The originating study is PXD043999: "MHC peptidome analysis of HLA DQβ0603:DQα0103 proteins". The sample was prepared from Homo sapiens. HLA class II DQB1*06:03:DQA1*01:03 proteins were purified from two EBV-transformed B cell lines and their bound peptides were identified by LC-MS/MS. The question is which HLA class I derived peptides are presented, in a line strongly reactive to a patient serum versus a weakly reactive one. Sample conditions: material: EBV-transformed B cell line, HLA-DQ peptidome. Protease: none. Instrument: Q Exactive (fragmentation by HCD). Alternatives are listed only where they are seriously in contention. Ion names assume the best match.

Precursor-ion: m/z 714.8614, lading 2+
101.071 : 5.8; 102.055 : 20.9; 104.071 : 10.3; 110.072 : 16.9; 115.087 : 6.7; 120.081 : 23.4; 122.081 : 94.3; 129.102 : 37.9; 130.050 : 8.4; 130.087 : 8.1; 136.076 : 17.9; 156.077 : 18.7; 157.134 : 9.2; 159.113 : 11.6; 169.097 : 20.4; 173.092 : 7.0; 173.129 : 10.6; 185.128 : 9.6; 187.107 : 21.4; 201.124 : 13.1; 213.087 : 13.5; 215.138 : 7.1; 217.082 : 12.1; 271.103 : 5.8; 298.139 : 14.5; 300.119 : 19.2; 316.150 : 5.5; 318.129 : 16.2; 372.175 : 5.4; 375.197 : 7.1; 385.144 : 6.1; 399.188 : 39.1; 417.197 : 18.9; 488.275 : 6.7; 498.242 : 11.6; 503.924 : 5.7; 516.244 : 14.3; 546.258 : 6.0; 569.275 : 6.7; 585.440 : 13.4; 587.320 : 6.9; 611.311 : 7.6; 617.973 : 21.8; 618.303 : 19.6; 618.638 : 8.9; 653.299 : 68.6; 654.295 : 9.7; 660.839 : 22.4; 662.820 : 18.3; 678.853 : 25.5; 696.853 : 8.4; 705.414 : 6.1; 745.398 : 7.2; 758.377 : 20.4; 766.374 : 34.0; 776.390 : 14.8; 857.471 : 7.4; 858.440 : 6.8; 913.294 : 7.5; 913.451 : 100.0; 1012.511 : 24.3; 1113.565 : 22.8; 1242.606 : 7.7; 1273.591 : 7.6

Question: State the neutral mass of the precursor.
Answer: First m/z − 1.00728, then × 2: 1427.708 Da.

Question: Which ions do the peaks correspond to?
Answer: 913.451 y7, 653.299 y5, 399.188 b4-H2O, 1012.511 y8, 120.081 Imm-F, 1113.565 y9, 187.107 b2, 102.055 Imm-E, 169.097 b2-H2O, 300.119 SET-H2O internal, 417.197 b4, 156.077 y1, 110.072 Imm-H, 318.129 SET internal, 298.139 b3-H2O, 201.124 TV internal, 217.082 SE internal, 159.113 a2, 173.129 TV-CO internal, 1242.606 y10, 271.103 y2, 316.150 b3

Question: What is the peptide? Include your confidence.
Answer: VSETVFLPREDH
Match probability: 0.99

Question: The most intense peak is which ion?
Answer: m/z 913.451 is due to y7, that is, the last 7 residues (FLPREDH), charge 1+.

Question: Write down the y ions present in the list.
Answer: y1, y2, y5, y7, y8, y9 and y10.

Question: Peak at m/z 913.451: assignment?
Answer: The ion y7 accounts for m/z 913.451: the last 7 residues (FLPREDH), charge 1+.

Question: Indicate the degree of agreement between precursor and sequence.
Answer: Referenced to the computed m/z of 714.8595, the error is +2.6 ppm.